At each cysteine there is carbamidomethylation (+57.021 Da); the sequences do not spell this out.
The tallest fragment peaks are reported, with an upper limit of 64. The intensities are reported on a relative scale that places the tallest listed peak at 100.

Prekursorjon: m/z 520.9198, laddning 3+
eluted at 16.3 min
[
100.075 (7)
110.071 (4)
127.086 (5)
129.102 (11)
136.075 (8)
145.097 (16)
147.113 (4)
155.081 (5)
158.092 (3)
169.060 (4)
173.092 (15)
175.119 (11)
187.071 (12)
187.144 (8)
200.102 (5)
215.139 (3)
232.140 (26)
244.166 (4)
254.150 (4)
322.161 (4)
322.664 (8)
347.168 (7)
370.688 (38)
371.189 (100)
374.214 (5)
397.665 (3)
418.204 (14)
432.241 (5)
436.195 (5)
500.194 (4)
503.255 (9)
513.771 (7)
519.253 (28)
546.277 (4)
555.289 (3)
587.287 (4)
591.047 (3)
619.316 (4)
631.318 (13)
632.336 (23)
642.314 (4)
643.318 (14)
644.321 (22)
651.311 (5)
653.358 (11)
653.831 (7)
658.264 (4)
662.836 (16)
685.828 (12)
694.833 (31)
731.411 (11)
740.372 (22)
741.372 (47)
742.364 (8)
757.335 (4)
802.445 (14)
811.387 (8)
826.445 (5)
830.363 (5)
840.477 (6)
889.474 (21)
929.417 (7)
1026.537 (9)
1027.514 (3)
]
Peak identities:
| m/z | ion |
|---|---|
| 110.071 | immonium H |
| 145.097 | a2 |
| 155.081 | b2-H2O |
| 158.092 | y1-NH3 |
| 173.092 | b2 |
| 175.119 | y1 |
| 232.140 | y2 |
| 347.168 | y3 |
| 418.204 | y4 |
| 513.771 | y10 2+ |
| 519.253 | y5 |
| 555.289 | y11-CH4SO 2+ |
| 587.287 | y11 2+ |
| 619.316 | y13-CH4SO 2+ |
| 632.336 | y6 |
| 642.314 | y13-H2O 2+ |
| 651.311 | y13 2+ |
| 662.836 | y14-CH4SO 2+ |
| 685.828 | y14-H2O 2+ |
| 694.833 | y14 2+ |
| 731.411 | y7 |
| 802.445 | y8 |
| 889.474 | y9 |
| 929.417 | b10 |
| 1026.537 | y10 |
Best match: ATSGAM[Oxidation]HSAVLTADGR
P(correct): 99%
Molecular formula: C62H105N21O24S | Monoisotopic mass: 1559.7362 Da | Precursor error: +0.9 ppm | Intensity explained: 40% | Protein match: Regulator of chromosome condensation RCC1 (TGME49_213900, A0A125YSM6) | Residues: 390-405 | Taxon: Toxoplasma gondii | Neutral mass: 1559.738 Da

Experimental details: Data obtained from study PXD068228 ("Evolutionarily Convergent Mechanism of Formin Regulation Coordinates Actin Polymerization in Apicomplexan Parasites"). The sample was prepared from Toxoplasma gondii ME49. Conditions of this sample: strain: ME49; extract: in-gel tryptic digest. Protease for the digest: trypsin. Data were collected on Orbitrap Eclipse.